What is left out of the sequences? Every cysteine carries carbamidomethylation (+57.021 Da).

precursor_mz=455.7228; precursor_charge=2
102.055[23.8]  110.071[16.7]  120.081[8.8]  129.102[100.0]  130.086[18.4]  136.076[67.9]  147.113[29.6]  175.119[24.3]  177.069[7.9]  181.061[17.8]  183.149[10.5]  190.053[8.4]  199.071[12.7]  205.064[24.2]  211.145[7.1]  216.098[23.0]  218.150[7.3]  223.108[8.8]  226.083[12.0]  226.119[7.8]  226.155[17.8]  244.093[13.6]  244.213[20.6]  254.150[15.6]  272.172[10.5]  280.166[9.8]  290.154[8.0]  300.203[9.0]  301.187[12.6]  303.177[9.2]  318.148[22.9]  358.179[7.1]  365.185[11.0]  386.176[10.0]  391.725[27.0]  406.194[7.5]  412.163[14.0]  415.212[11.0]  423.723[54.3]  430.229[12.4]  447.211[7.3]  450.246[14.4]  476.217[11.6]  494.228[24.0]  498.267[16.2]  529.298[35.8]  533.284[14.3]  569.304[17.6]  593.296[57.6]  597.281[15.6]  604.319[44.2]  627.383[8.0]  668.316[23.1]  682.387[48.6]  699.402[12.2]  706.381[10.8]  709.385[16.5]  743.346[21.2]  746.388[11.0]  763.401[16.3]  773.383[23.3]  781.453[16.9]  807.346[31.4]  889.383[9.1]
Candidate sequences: {"M[Oxidation]GIVEM[Oxidation]AK": "confident, 99%"}
Monoisotopic mass: 909.4300 Da
Explained intensity: 42%
Cleavages seen: 7 of 7
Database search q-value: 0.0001
Source protein: Peptidase, putative (EHI_175020, C4LZM7)
Residues: 319-326
Peak identities: 102.055 immonium E, 129.102 y1-H2O, 130.086 y1-NH3, 147.113 y1, 177.069 a2, 205.064 b2, 218.150 y2, 254.150 b3-CH4SO, 290.154 a3, 301.187 y3-CH4SO, 318.148 b3, 365.185 y3, 423.723 p-CH4SO(2+), 430.229 y4-CH4SO, 447.211 p-NH3(2+), 476.217 y4-H2O, 494.228 y4, 529.298 y5-CH4SO, 593.296 y5, 699.402 y7-CH4SO, 706.381 y6, 763.401 y7

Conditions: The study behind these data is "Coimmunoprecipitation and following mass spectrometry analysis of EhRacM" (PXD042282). The sample was taken from Entamoeba histolytica HM-1:IMSS. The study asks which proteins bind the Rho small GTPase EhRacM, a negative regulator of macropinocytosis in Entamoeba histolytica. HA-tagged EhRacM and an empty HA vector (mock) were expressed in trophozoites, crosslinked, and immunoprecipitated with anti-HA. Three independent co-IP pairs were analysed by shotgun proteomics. Sample conditions: strain: HM-1:IMSS; material: trophozoites; genotype: empty vector (pEhEx-HA mock); treatment: DSP crosslinking; medium: BIS medium; extract: anti-HA co-immunoprecipitation eluate. Digest: trypsin. The instrument was Orbitrap Fusion Lumos.